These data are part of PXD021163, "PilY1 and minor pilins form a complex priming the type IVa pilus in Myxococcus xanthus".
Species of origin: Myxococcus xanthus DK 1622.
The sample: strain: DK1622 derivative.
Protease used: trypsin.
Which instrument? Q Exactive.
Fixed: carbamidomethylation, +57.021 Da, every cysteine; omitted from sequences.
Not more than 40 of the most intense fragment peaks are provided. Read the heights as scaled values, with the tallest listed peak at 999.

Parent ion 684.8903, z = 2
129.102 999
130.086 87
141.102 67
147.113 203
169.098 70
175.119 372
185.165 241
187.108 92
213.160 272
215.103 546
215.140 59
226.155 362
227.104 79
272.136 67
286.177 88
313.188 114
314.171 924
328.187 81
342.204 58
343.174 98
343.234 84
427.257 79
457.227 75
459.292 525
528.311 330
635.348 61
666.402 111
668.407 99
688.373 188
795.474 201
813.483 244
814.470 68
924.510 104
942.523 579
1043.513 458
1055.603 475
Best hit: VDVIEEPKPSKK
Conf.: very strong
Other candidates: none found
Molecular formula: C61H105N15O20; Theoretical neutral mass: 1367.7660 Da; Error: +0.0 ppm; Explained intensity: 79%; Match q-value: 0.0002; Source protein: Large ribosomal subunit protein bL19 (rplS, Q1D6I1); Position in protein: 111-122; Protein's organism: Myxococcus xanthus
Ion assignments:
147.113	y1
459.292	y4
813.483	y7
942.523	y8
1055.603	y9
528.311	y9^2
215.103	b2
314.171	b3
427.257	b4
129.102	y1-H2O
130.086	y1-NH3
795.474	y7-H2O
924.510	y8-H2O
187.108	a2
286.177	a3
185.165	int VI-CO
213.160	int VI
226.155	int PK
227.104	int EP
313.188	int KPS
328.187	int DVI
342.204	int VIE
457.227	int DVIE